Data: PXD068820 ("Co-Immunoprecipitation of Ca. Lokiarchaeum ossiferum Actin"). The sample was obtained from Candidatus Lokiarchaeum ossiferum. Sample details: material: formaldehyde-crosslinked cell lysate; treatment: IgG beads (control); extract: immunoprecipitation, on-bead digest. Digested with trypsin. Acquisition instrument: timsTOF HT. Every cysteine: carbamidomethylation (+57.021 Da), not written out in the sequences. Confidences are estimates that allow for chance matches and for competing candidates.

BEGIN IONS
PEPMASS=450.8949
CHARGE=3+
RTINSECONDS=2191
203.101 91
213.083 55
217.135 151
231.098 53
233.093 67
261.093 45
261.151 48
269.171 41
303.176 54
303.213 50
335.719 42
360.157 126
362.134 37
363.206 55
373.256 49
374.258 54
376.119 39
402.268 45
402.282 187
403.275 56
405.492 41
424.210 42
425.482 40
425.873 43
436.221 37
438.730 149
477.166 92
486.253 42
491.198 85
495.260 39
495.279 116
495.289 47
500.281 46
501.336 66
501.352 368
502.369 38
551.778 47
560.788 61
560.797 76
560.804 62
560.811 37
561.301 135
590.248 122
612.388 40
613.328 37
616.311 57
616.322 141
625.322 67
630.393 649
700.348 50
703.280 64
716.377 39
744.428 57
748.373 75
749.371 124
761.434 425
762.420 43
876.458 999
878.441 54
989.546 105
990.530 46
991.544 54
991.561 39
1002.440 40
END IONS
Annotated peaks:
a2: 203.10
b2-18: 213.08
b2: 231.10
internal-EM: 261.09
y2: 303.21
internal-MLD: 360.16
b3: 362.13
internal-DME: 376.12
y3: 402.28
y7^2: 438.73
internal-MLDM: 491.20
y8^2: 495.28
y4: 501.35
y9^2: 560.80
b5: 590.25
y5-18: 612.39
y10-18^2: 616.31
y10^2: 625.32
y5: 630.39
b6-18: 703.28
y6: 761.43
y7: 876.46
y8: 989.55
Proposed sequence: TEMLDMEVVRK
Reliability: 0.99
Also possible: none close
Molecular formula: C56H99N15O19S2
Theoretical neutral mass: 1349.6683 Da
Mass error: -4.0 ppm
Share of listed intensity explained: 63%
Cleavages seen: 9 of 10
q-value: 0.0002